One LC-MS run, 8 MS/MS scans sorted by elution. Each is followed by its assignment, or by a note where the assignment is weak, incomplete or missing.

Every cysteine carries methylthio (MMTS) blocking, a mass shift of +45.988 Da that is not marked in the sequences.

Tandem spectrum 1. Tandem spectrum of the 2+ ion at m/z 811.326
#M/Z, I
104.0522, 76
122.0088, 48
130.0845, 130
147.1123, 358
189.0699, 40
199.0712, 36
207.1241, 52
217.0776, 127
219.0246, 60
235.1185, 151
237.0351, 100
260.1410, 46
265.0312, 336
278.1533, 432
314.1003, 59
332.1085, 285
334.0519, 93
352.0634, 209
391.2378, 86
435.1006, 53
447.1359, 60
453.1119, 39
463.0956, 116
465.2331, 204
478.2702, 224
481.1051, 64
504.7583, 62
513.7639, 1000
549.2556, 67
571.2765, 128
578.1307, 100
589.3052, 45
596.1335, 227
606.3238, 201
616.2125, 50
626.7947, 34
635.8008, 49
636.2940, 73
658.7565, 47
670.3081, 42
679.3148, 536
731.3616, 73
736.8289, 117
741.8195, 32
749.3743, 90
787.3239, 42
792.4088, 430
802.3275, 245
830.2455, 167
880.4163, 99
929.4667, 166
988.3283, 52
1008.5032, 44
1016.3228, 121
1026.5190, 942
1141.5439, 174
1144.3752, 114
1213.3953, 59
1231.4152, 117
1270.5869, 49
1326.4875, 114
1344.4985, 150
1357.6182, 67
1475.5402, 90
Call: CDSEDPHWQSLMK, leaning
Annotated peaks:
  147.1123 y1
  278.1533 y2
  391.2378 y3
  478.2702 y4
  606.3238 y5
  792.4088 y6
  929.4667 y7
  465.2331 y7(2+)
  1026.5190 y8
  513.7639 y8(2+)
  1141.5439 y9
  571.2765 y9(2+)
  1270.5869 y10
  635.8008 y10(2+)
  1357.6182 y11
  679.3148 y11(2+)
  736.8289 y12(2+)
  265.0312 b2
  352.0634 b3
  481.1051 b4
  596.1335 b5
  830.2455 b7
  1016.3228 b8
  1144.3752 b9
  1231.4152 b10
  616.2125 b10(2+)
  1344.4985 b11
  1475.5402 b12
  130.0845 y1-NH3
  260.1410 y2-H2O
  589.3052 y5-NH3
  1008.5032 y8-H2O
  504.7583 y8-H2O(2+)
  626.7947 y10-H2O(2+)
  670.3081 y11-H2O(2+)
  334.0519 b3-H2O
  463.0956 b4-H2O
  1213.3953 b10-H2O
  1326.4875 b11-H2O
  122.0088 a1
  237.0351 a2
  453.1119 a4
  988.3283 a8
  802.3275 p-H2O(2+)
  207.1241 internal-PH-CO
  235.1185 internal-PH
  314.1003 internal-DSE-H2O
  332.1085 internal-DSE
  447.1359 internal-DSED
  549.2556 internal-PHWQ
  749.3743 internal-PHWQSL
  104.0522 imm(M)

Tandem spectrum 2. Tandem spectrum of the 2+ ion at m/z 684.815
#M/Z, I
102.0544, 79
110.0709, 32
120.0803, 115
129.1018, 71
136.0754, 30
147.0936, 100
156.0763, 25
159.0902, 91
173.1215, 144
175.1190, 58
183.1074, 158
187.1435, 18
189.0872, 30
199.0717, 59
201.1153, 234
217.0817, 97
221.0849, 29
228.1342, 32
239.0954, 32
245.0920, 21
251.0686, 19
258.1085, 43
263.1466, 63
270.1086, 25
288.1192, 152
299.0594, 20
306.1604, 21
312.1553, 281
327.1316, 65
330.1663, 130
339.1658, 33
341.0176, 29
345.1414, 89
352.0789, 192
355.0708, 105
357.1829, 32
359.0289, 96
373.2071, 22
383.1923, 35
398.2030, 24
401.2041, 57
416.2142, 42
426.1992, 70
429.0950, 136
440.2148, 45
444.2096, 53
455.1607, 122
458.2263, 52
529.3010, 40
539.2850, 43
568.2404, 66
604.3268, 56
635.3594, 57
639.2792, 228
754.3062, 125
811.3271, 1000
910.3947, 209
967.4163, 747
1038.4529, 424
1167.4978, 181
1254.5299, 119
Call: LSEAGVGDAICMR picked at isotope +1, fairly confident
Bond coverage: 12 of 12
Annotated peaks:
  175.1190 y1
  306.1604 y2
  455.1607 y3
  568.2404 y4
  639.2792 y5
  754.3062 y6
  811.3271 y7
  910.3947 y8
  967.4163 y9
  1038.4529 y10
  1167.4978 y11
  1254.5299 y12
  330.1663 b3
  401.2041 b4
  458.2263 b5
  312.1553 b3-H2O
  383.1923 b4-H2O
  440.2148 b5-H2O
  539.2850 b6-H2O
  373.2071 a4
  189.0872 internal-SE-CO
  199.0717 internal-SE-H2O
  217.0817 internal-SE
  228.1342 internal-AGV
  258.1085 internal-EAG
  270.1086 internal-SEA-H2O
  288.1192 internal-SEA
  345.1414 internal-SEAG
  102.0544 imm(E)

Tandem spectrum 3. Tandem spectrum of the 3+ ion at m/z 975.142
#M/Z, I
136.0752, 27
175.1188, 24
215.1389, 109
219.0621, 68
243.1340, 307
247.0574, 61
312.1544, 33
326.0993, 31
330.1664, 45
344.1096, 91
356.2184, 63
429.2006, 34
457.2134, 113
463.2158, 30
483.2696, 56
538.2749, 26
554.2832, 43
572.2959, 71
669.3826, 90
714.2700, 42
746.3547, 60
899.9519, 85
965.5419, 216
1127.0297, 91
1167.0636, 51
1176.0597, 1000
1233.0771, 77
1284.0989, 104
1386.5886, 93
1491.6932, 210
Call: LEITDPPVSESDTETEVDPAQPIHFR picked at isotope +1, tentative
Annotated peaks:
  175.1188 y1
  669.3826 y5
  483.2696 y8(2+)
  1176.0597 y21(2+)
  1284.0989 y23(2+)
  243.1340 b2
  356.2184 b3
  572.2959 b5
  1167.0636 y21-H2O(2+)
  554.2832 b5-H2O
  215.1389 a2
  312.1544 internal-VDP
  330.1664 internal-ITD

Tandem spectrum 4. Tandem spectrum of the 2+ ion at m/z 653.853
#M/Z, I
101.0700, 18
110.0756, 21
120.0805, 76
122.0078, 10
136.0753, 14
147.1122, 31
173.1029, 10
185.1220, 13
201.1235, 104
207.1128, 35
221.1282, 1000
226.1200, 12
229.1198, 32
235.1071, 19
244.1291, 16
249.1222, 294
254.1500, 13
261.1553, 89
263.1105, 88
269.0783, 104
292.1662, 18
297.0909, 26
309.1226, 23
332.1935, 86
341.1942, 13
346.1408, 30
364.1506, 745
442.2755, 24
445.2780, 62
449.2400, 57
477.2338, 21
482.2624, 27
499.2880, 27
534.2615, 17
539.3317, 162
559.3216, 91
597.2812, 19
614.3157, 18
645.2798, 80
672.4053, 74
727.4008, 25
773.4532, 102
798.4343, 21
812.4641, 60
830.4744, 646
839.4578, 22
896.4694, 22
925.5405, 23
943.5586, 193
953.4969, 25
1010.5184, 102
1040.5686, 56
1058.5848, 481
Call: TFDIGTLNLNAK, leaning
Annotated peaks:
  147.1122 y1
  332.1935 y3
  445.2780 y4
  559.3216 y5
  672.4053 y6
  773.4532 y7
  830.4744 y8
  943.5586 y9
  1058.5848 y10
  249.1222 b2
  364.1506 b3
  477.2338 b4
  534.2615 b5
  201.1235 y2-NH3
  812.4641 y8-H2O
  925.5405 y9-H2O
  1040.5686 y10-H2O
  346.1408 b3-H2O
  221.1282 a2
  449.2400 a4
  229.1198 internal-DI
  120.0805 imm(F)

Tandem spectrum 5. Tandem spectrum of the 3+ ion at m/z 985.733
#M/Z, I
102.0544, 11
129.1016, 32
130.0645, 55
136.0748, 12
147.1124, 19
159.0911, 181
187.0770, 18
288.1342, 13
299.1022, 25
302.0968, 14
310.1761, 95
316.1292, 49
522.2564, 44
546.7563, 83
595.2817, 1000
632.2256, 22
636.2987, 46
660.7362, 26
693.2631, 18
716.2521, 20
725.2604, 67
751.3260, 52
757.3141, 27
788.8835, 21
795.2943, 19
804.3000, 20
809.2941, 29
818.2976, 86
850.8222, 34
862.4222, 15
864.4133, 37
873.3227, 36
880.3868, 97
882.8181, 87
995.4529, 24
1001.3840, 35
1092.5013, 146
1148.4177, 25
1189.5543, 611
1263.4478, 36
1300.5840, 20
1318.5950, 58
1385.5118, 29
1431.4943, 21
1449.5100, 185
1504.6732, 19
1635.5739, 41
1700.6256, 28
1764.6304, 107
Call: KPDDWDDEM(ox)DGEWEPPMIDNPDYK picked at isotope +2, confident
Bond coverage: 16 of 23
Source protein: Calreticulin (crt, Q0VJ74)
Annotated peaks:
  147.1124 y1
  310.1761 y2
  522.2564 y4
  636.2987 y5
  751.3260 y6
  864.4133 y7
  995.4529 y8
  1092.5013 y9
  546.7563 y9(2+)
  1189.5543 y10
  595.2817 y10(2+)
  1318.5950 y11
  1504.6732 y12
  757.3141 b6
  1001.3840 b8
  1148.4177 b9
  1263.4478 b10
  632.2256 b10(2+)
  660.7362 b11(2+)
  1449.5100 b12
  725.2604 b12(2+)
  1635.5739 b13
  818.2976 b13(2+)
  1764.6304 b14
  882.8181 b14(2+)
  129.1016 y1-H2O
  1300.5840 y11-H2O
  1385.5118 b12-CH4SO
  1431.4943 b12-H2O
  716.2521 b12-H2O(2+)
  809.2941 b13-H2O(2+)
  1700.6256 b14-CH4SO
  288.1342 internal-EW-CO
  302.0968 internal-DGE
  316.1292 internal-EW
  102.0544 imm(E)
  136.0748 imm(Y)
  159.0911 imm(W)

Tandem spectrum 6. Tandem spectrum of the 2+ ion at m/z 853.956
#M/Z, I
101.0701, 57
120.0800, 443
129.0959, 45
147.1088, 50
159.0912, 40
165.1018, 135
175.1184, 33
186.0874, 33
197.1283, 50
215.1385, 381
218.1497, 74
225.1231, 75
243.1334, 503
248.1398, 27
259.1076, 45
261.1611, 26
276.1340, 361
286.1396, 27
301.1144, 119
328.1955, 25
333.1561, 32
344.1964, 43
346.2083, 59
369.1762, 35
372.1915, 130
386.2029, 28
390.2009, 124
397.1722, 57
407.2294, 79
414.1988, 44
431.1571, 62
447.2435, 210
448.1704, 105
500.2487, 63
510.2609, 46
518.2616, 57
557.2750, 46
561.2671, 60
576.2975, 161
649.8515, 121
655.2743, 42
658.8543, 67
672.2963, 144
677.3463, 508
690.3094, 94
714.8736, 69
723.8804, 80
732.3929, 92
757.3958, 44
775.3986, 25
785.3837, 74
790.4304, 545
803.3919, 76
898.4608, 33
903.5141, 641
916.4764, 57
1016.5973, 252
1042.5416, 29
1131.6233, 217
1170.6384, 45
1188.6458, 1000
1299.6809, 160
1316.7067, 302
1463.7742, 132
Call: ELFQGDILLTETQAK picked at isotope +1, confident
Bond coverage: 11 of 14
Source protein: Zinc metalloproteinase (HPBE_LOCUS23422, A0A183GL53)
Annotated peaks:
  218.1497 y2
  346.2083 y3
  576.2975 y5
  677.3463 y6
  790.4304 y7
  903.5141 y8
  1016.5973 y9
  1131.6233 y10
  1188.6458 y11
  1316.7067 y12
  658.8543 y12(2+)
  1463.7742 y13
  732.3929 y13(2+)
  243.1334 b2
  390.2009 b3
  518.2616 b4
  690.3094 b6
  803.3919 b7
  916.4764 b8
  328.1955 y3-H2O
  1170.6384 y11-H2O
  1299.6809 y12-NH3
  649.8515 y12-H2O(2+)
  723.8804 y13-NH3(2+)
  225.1231 b2-H2O
  372.1915 b3-H2O
  500.2487 b4-H2O
  557.2750 b5-H2O
  672.2963 b6-H2O
  785.3837 b7-H2O
  898.4608 b8-H2O
  215.1385 a2
  775.3986 a7
  186.0874 internal-QG
  248.1398 internal-FQ-CO
  261.1611 internal-LF
  276.1340 internal-FQ
  286.1396 internal-GDI
  301.1144 internal-QGD
  333.1561 internal-FQG
  414.1988 internal-QGDI
  101.0701 imm(Q)
  120.0800 imm(F)

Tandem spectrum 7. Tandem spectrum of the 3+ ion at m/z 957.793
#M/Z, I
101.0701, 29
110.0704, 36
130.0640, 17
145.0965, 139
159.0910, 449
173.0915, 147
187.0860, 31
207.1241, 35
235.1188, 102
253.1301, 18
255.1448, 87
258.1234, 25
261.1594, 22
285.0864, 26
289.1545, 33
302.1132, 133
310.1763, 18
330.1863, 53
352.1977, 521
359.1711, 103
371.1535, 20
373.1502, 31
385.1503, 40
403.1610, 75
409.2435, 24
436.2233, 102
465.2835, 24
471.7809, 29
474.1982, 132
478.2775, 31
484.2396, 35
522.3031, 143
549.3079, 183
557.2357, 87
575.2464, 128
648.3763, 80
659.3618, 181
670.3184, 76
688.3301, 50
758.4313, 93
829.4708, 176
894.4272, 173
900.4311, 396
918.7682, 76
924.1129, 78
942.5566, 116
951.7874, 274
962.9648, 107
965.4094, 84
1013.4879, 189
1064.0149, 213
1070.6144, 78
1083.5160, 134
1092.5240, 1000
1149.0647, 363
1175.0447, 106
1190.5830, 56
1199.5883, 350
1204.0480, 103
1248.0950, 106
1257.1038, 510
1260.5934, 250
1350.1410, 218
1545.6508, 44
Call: TAWDTLGTTFNDEAQQQLAVHGLPHV with a sodium ion in place of a proton (+21.982 Da) (unlocalised), fairly confident
Source protein: GLOBIN domain-containing protein (HPBE_LOCUS7986, A0A183FL83)
Annotated peaks:
  255.1448 y2
  352.1977 y3
  465.2835 y4
  522.3031 y5
  659.3618 y6
  330.1863 y6(2+)
  758.4313 y7
  829.4708 y8
  942.5566 y9
  471.7809 y9(2+)
  1070.6144 y10
  962.9648 y17(2+)
  1013.4879 y18(2+)
  1064.0149 y19(2+)
  1092.5240 y20(2+)
  1149.0647 y21(2+)
  1199.5883 y22(2+)
  1257.1038 y23(2+)
  1350.1410 y24(2+)
  900.4311 y24(3+)
  924.1129 y25(3+)
  173.0915 b2
  359.1711 b3
  474.1982 b4
  575.2464 b5
  688.3301 b6
  1545.6508 b14
  1204.0480 b22(2+)
  1260.5934 b23(2+)
  1083.5160 y20-H2O(2+)
  1190.5830 y22-H2O(2+)
  1248.0950 y23-H2O(2+)
  557.2357 b5-H2O
  670.3184 b6-H2O
  145.0965 a2
  951.7874 p-H2O(3+)
  207.1241 internal-PH-CO
  235.1188 internal-PH
  258.1234 internal-AW
  302.1132 internal-WD
  373.1502 internal-AWD
  385.1503 internal-WDT-H2O
  403.1610 internal-WDT
  101.0701 imm(Q)
  110.0704 imm(H)
  159.0910 imm(W)

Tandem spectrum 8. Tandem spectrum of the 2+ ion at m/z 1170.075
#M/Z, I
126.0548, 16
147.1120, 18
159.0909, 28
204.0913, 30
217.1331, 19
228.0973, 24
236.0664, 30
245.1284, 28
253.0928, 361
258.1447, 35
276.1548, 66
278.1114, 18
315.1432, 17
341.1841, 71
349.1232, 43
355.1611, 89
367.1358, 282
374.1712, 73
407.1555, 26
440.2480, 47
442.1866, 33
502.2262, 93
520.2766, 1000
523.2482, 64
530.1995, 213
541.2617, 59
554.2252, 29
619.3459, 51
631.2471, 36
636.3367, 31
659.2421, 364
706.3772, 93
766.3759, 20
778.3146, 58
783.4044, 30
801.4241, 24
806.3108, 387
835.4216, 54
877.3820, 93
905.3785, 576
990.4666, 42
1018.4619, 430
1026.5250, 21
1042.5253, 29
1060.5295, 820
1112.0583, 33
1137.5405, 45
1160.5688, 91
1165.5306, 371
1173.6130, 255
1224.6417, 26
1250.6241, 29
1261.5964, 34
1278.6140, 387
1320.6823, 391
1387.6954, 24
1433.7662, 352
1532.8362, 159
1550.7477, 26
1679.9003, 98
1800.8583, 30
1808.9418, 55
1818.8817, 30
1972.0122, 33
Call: DHNYEFVIFLPQESVPFEK picked at isotope +1, confident
Bond coverage: 16 of 18
Source protein: SERPIN domain-containing protein (HPBE_LOCUS17529, A0A183G711)
Annotated peaks:
  147.1120 y1
  276.1548 y2
  520.2766 y4
  619.3459 y5
  706.3772 y6
  835.4216 y7
  1060.5295 y9
  1173.6130 y10
  1320.6823 y11
  1433.7662 y12
  1532.8362 y13
  1679.9003 y14
  1808.9418 y15
  1972.0122 y16
  1112.0583 y18(2+)
  253.0928 b2
  367.1358 b3
  530.1995 b4
  659.2421 b5
  806.3108 b6
  905.3785 b7
  1018.4619 b8
  1165.5306 b9
  1278.6140 b10
  1818.8817 b15
  258.1447 y2-H2O
  1042.5253 y9-H2O
  349.1232 b3-H2O
  1261.5964 b10-NH3
  1800.8583 b15-H2O
  631.2471 a5
  778.3146 a6
  877.3820 a7
  990.4666 a8
  1137.5405 a9
  1250.6241 a10
  1160.5688 p-H2O(2+)
  217.1331 internal-PF-CO
  245.1284 internal-PF
  278.1114 internal-NY
  355.1611 internal-PQE
  374.1712 internal-PFE
  407.1555 internal-NYE
  541.2617 internal-PQESV
  554.2252 internal-NYEF

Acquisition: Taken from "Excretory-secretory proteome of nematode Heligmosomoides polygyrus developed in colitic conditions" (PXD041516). Source organism: Heligmosomoides polygyrus bakeri. Protein digestion was performed with trypsin. Spectra were acquired on LTQ Orbitrap Elite.